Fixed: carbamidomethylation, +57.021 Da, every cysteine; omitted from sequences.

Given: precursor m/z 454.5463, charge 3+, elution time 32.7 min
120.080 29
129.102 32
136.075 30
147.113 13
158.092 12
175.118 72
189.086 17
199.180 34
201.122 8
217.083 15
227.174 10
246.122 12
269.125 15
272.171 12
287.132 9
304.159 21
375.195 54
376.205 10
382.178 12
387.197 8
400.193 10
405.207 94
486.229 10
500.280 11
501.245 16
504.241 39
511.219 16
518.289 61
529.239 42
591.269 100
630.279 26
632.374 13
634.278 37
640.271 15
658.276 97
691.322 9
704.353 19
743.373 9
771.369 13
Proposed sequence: ERNEELSEAER, near certain, 99%
Modified residues: none | Chemical formula: C53H88N18O24 | Calculated mass: 1360.6219 Da | Precursor mass error: -3.5 ppm | Intensity explained: 59% | Bond coverage: 8 of 10 | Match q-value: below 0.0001 | Protein match: Cytoglobin (Cygb, Q921A4)
Fragment ions: {"y1+": 175.12, "y2+": 304.16, "y3+": 375.20, "y4+": 504.24, "y5+": 591.27, "y6+": 704.35, "b3+": 400.19, "b4+": 529.24, "b5+": 658.28, "b6+": 771.37, "y1-NH3+": 158.09, "y2-NH3+": 287.13, "y4-H2O+": 486.23, "b2-NH3+": 269.13, "b3-H2O+": 382.18, "b4-H2O+": 511.22, "b5-H2O+": 640.27, "a5+": 630.28, "int(SE-CO)": 189.09, "int(LS)": 201.12, "int(SE)": 217.08}

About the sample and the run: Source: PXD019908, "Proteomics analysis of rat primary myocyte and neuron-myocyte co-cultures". The material is from Rattus norvegicus. The study asks how sympathetic neurons affect cardiomyocyte network dynamics and conduction, using neonatal rat cardiomyocyte monocultures and sympathetic stellate neuron–cardiomyocyte co-cultures. Label-free proteomics compared co-cultures with myocyte monocultures. Only the co-culture runs are in this set. The protease used was trypsin. Measurements were performed with Q Exactive as the instrument.